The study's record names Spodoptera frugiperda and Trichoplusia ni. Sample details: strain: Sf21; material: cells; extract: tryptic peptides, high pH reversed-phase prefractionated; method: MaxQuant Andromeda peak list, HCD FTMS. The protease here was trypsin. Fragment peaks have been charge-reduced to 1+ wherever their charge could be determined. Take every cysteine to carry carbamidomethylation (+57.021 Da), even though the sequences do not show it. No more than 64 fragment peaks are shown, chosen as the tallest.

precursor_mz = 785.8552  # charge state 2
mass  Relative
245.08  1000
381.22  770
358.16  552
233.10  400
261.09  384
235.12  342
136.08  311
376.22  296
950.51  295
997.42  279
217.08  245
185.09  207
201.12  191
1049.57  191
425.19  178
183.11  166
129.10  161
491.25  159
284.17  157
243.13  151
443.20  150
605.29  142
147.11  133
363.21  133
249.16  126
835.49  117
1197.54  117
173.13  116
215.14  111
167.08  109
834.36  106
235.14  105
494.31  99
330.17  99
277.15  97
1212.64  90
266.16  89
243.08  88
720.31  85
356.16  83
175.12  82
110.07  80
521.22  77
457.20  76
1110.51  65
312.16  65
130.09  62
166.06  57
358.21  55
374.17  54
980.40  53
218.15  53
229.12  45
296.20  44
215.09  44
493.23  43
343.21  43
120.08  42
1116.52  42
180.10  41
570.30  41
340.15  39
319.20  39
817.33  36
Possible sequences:
- EMLSIYNDNN[+0.9840]GTAK | 0.99
Modified residues: deamidation on N10
Chemical formula: C65H103N17O26S
Explained intensity: 35%
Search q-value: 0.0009
What each peak is: 147.11: y1 +K; 218.15: y2 +A; 319.20: y3 +T; 376.22: y4 +G; 491.25: y5 +N[+0.9840]; 605.29: y6 +N; 720.31: y7 +D; 834.36: y8 +N; 997.42: y9 +Y; 1110.51: y10 +I; 1197.54: y11 +S; 261.09: b2 +EM; 374.17: b3 +L; 129.10: y1-H2O; 130.09: y1-NH3; 201.12: y2-NH3; 358.21: y4-H2O; 817.33: y8-NH3; 980.40: y9-NH3; 243.08: b2-H2O; 356.16: b3-H2O; 443.20: b4-H2O; 233.10: a2; 136.08: Y immonium